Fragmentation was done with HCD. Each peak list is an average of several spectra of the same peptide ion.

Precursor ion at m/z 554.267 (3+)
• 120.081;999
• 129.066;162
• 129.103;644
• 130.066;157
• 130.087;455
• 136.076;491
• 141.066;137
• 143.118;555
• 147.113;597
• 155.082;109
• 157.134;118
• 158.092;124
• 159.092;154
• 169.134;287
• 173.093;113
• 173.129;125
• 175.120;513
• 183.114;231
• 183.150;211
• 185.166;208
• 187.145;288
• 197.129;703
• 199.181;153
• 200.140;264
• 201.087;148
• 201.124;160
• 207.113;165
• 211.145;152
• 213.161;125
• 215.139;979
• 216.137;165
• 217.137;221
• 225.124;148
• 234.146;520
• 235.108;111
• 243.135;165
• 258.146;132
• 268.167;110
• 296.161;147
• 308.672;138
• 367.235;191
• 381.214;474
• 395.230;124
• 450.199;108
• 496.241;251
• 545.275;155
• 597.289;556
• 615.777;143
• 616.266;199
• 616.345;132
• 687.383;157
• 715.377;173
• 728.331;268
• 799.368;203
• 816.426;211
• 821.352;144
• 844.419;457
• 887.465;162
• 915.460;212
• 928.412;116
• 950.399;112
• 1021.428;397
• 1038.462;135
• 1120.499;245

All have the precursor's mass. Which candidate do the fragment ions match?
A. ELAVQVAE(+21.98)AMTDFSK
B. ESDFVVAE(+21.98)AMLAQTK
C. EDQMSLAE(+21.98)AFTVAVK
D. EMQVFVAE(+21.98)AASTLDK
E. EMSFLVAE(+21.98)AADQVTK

A
The matched b and y ions number 11 for A, 1 for B, 1 for C, 1 for D and 1 for E.

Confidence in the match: very high, 99%
Peak labels:
  120.081 imm F
  129.103 y1-H2O
  130.087 y1-NH3
  147.113 y1
  207.113 int(FS-CO)
  215.139 a2
  216.137 y2-H2O
  225.124 b2-H2O
  234.146 y2
  235.108 int(FS)
  243.135 b2
  296.161 b3-H2O
  381.214 y3
  395.230 b4-H2O
  450.199 int(QVAE(+21.98))
  496.241 y4
  597.289 y5
  615.777 y11-H2O^2
  616.266 y11-NH3^2
  728.331 y6
  799.368 y7
  844.419 b8-H2O
  915.460 b9-H2O
  950.399 y8
  1021.428 y9
  1120.499 y10